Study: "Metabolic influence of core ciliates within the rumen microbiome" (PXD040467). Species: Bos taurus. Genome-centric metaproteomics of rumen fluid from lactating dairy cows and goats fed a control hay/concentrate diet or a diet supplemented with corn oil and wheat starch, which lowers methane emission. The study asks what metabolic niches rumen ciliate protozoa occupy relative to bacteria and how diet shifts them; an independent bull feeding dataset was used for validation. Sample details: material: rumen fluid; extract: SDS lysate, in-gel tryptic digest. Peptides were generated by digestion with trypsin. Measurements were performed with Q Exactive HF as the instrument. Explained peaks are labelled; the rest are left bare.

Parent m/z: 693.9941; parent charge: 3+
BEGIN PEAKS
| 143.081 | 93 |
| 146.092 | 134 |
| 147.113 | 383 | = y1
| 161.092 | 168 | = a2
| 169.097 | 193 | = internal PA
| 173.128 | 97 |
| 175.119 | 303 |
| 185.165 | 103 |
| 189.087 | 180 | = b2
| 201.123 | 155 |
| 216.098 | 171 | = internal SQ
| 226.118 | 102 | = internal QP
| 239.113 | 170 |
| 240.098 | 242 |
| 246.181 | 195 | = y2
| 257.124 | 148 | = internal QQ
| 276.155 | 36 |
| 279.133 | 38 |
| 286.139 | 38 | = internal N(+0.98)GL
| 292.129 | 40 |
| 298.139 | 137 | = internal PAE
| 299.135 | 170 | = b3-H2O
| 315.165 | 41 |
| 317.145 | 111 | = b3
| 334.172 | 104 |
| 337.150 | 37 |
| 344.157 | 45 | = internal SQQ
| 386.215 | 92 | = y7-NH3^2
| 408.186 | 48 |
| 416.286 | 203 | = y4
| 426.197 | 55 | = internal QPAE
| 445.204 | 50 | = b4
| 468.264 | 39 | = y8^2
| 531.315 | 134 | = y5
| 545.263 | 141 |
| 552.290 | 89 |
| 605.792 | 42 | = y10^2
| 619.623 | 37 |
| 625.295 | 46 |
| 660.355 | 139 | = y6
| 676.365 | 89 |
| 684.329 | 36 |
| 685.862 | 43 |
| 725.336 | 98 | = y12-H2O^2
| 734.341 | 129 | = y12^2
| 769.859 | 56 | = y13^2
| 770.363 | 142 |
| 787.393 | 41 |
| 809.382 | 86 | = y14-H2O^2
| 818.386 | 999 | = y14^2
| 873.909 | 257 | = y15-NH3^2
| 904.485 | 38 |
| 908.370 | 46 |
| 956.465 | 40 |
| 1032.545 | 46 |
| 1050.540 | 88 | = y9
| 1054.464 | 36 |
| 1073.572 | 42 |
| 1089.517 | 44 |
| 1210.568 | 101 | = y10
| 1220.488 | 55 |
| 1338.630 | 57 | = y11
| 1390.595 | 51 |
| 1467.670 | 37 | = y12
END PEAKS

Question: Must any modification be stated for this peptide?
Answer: Yes, the peptide carries carbamidomethylation on C9 and deamidation on N14.

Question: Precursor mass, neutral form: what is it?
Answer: 2078.960 Da, the result of (m/z minus 1.00728) times 3.

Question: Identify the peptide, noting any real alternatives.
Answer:
1. TSQQPAEQC(+57.02)DFKEN(+0.98)GLVK - 99%

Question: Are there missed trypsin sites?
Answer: The missed-cleavage count is 1, with no cut after K12.